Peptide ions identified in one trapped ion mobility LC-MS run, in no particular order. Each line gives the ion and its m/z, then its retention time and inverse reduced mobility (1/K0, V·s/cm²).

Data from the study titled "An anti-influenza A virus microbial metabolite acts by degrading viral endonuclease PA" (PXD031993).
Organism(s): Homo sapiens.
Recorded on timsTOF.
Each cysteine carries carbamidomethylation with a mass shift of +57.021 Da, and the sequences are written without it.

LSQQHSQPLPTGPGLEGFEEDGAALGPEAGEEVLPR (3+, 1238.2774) RT 71.0 min; 1/K0 = 1.151
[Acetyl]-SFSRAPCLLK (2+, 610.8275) RT 37.0 min; 1/K0 = 0.943
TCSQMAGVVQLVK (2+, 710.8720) RT 49.3 min; 1/K0 = 1.002
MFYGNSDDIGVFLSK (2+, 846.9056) RT 72.1 min; 1/K0 = 1.096
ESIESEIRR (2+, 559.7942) RT 18.1 min; 1/K0 = 0.887
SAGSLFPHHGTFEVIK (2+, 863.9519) RT 42.8 min; 1/K0 = 1.141
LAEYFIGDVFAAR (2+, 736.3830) RT 78.8 min; 1/K0 = 1.034
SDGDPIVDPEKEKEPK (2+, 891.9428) RT 16.4 min; 1/K0 = 1.088
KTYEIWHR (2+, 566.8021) RT 18.9 min; 1/K0 = 0.899
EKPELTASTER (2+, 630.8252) RT 10.0 min; 1/K0 = 0.932
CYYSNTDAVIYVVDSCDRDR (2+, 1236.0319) RT 55.5 min; 1/K0 = 1.274
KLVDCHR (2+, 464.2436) RT 6.7 min; 1/K0 = 0.817
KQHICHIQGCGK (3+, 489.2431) RT 6.6 min; 1/K0 = 0.779
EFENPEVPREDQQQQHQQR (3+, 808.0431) RT 16.6 min; 1/K0 = 0.946
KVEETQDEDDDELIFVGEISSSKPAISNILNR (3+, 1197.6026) RT 77.6 min; 1/K0 = 1.126
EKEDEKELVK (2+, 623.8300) RT 7.5 min; 1/K0 = 0.943
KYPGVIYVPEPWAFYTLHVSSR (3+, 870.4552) RT 79.1 min; 1/K0 = 1.004
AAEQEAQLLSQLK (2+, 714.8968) RT 49.9 min; 1/K0 = 1.024
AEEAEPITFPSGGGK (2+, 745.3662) RT 38.7 min; 1/K0 = 0.999
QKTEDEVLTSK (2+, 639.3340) RT 10.1 min; 1/K0 = 0.953
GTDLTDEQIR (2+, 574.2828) RT 22.2 min; 1/K0 = 0.905
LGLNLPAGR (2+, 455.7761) RT 41.0 min; 1/K0 = 0.790
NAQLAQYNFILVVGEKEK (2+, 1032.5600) RT 66.9 min; 1/K0 = 1.299
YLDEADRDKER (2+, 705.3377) RT 7.6 min; 1/K0 = 0.988
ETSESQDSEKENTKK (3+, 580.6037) RT 2.4 min; 1/K0 = 0.821
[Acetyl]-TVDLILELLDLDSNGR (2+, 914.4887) RT 70.7 min; 1/K0 = 1.153
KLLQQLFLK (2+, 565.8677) RT 50.4 min; 1/K0 = 0.922
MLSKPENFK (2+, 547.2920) RT 15.8 min; 1/K0 = 0.910
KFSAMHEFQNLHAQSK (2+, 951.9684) RT 24.7 min; 1/K0 = 1.142
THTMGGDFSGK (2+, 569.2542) RT 10.0 min; 1/K0 = 0.891
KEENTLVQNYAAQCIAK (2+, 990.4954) RT 36.7 min; 1/K0 = 1.155
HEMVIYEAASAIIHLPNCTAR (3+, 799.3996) RT 75.0 min; 1/K0 = 0.994
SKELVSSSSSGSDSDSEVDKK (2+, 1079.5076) RT 7.9 min; 1/K0 = 1.224
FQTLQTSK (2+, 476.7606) RT 15.9 min; 1/K0 = 0.827
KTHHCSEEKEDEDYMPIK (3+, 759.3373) RT 12.7 min; 1/K0 = 0.970
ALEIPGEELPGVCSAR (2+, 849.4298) RT 58.9 min; 1/K0 = 1.079
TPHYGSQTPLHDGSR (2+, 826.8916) RT 10.0 min; 1/K0 = 1.051
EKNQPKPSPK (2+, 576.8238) RT 2.9 min; 1/K0 = 0.867
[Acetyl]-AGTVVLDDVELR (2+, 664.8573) RT 74.4 min; 1/K0 = 1.003
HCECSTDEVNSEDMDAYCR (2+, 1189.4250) RT 23.3 min; 1/K0 = 1.197
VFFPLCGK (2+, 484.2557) RT 55.5 min; 1/K0 = 0.830
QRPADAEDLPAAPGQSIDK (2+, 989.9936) RT 28.7 min; 1/K0 = 1.162
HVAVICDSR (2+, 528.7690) RT 10.9 min; 1/K0 = 0.870
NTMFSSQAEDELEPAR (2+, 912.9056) RT 44.5 min; 1/K0 = 1.107
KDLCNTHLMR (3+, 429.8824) RT 11.3 min; 1/K0 = 0.773
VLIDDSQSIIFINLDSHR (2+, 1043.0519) RT 75.7 min; 1/K0 = 1.304
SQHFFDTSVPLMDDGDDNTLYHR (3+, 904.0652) RT 60.6 min; 1/K0 = 0.992
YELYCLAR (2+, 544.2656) RT 44.8 min; 1/K0 = 0.887
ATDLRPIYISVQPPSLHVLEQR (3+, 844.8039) RT 68.2 min; 1/K0 = 1.001
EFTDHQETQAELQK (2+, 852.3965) RT 16.1 min; 1/K0 = 1.089
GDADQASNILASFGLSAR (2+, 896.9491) RT 79.5 min; 1/K0 = 1.115
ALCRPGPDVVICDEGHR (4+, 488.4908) RT 28.6 min; 1/K0 = 0.820
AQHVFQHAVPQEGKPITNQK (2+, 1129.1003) RT 15.3 min; 1/K0 = 1.277
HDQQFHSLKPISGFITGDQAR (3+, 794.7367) RT 43.2 min; 1/K0 = 0.958
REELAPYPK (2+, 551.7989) RT 16.5 min; 1/K0 = 0.915
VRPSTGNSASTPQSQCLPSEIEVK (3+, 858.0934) RT 34.4 min; 1/K0 = 1.020